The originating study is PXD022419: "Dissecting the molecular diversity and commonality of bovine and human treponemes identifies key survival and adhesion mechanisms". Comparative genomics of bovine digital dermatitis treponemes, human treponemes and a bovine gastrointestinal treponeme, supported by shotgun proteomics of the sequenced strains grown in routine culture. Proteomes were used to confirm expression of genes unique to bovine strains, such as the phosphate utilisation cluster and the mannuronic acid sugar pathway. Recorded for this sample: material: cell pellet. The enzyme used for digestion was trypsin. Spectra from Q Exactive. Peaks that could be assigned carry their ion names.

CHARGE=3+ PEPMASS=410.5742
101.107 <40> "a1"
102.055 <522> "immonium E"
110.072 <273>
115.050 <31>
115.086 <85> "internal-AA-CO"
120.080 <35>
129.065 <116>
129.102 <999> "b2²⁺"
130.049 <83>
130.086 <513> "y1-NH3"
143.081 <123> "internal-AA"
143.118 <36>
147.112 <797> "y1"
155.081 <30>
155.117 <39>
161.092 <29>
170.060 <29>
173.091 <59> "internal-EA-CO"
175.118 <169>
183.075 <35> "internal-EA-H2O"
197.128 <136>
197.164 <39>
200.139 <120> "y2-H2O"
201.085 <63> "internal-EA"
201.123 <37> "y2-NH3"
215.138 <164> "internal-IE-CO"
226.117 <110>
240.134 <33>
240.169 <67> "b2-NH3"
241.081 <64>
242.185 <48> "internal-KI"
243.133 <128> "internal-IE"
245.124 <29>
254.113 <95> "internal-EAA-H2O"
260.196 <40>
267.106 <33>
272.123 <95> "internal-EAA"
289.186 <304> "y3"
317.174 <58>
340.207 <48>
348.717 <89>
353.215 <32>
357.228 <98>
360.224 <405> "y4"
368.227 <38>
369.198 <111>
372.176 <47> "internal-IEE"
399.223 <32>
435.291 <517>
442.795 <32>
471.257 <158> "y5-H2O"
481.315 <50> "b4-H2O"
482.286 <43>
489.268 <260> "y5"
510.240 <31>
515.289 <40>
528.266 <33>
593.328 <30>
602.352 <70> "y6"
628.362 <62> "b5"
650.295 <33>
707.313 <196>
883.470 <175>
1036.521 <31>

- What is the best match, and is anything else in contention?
  KKIEELEAAAK
Match probability: 99%

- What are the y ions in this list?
  y1, y3, y4, y5 and y6.